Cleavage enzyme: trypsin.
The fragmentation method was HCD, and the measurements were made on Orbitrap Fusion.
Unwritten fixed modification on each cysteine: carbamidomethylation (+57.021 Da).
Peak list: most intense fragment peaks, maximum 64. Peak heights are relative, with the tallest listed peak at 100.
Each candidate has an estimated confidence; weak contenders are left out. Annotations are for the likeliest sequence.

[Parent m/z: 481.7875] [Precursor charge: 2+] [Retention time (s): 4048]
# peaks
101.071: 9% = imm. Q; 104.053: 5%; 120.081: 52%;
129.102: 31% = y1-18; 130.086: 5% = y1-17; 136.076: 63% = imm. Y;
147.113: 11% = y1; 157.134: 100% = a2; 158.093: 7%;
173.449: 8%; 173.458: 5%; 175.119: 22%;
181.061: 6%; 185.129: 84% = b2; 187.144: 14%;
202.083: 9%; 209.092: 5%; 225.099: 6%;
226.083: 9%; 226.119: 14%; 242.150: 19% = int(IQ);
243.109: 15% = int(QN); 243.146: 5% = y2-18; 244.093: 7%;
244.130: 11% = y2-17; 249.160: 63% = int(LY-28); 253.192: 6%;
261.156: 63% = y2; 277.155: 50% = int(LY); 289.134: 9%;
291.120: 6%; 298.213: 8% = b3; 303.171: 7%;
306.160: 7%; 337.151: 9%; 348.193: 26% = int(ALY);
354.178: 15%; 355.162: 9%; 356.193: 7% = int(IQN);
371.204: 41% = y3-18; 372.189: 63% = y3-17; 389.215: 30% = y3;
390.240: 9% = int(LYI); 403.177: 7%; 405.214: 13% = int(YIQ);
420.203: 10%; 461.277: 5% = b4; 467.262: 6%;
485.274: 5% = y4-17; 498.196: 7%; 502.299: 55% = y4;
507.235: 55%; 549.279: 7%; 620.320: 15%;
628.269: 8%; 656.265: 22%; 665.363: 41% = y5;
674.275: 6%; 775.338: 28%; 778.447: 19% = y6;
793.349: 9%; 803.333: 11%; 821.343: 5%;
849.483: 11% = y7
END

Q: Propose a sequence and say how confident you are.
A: LALYIQNK
How sure: 0.99

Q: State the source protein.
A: Glycine--tRNA ligase alpha subunit (glyQ, Q8RH45), residues 164 to 171.